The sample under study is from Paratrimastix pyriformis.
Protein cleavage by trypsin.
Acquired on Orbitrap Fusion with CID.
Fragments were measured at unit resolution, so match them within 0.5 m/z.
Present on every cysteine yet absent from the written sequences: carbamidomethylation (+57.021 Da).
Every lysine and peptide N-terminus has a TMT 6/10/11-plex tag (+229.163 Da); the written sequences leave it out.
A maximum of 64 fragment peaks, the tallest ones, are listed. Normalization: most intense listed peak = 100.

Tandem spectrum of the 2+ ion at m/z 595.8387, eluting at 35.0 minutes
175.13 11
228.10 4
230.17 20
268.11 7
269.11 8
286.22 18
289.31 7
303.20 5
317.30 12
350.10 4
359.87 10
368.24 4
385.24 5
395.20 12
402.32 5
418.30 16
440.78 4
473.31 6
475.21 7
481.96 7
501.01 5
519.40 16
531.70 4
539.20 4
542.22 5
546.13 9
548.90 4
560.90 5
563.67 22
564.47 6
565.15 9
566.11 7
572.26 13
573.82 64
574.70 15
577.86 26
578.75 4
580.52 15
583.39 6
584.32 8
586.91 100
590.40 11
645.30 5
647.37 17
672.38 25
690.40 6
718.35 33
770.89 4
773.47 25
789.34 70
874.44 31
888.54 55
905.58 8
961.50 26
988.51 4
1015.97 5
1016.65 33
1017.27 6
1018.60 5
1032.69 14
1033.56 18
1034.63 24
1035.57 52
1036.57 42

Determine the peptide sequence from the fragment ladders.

The 2+ precursor ion, m/z 595.8387, has neutral mass 1189.663 Da.

y series, read from the C-terminus, starting from water plus a proton (19.018):
y1 175.13: +156.11 = R
y2 303.20: +128.07 = Q
y3 402.32: +99.12 = V
y4 473.31: +70.99 = A
y ion 672.38: +199.07 = maybe A + Q; order not shown
y ion 773.47: +101.09 = T
y ion 874.44: +100.97 = T
Remainder from the last y ion to MH+: 316.23 = S with the terminal +229.16

b ladder (N-terminus first), start = proton (1.007):
b1 317.30: +316.29 = S with the terminal +229.16
b2 418.30: +101.00 = T
b3 519.40: +101.10 = T
b4 590.40: +71.00 = A
b5 647.37: +56.97 = G
b6 718.35: +70.98 = A
b7 789.34: +70.99 = A
b8 888.54: +99.20 = V
b9 1016.65: +128.11 = Q
What is left from the last b ion to MH+ less water: 156.01 = R

The peptide matched here is STTAGAAVQR; its mass is calculated as 1189.662 Da.

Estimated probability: 99%
Peak identities: {"175.13": "y1", "303.20": "y2", "402.32": "y3", "473.31": "y4", "672.38": "y7", "773.47": "y8", "874.44": "y9", "317.30": "b1", "418.30": "b2", "519.40": "b3", "590.40": "b4", "647.37": "b5", "718.35": "b6", "789.34": "b7", "888.54": "b8", "1016.65": "b9", "286.22": "y2-NH3", "385.24": "y3-NH3", "583.39": "y6-H2O", "584.32": "y6-NH3", "572.26": "b4-H2O", "289.31": "a1", "690.40": "a6", "586.91": "prec-H2O 2+"}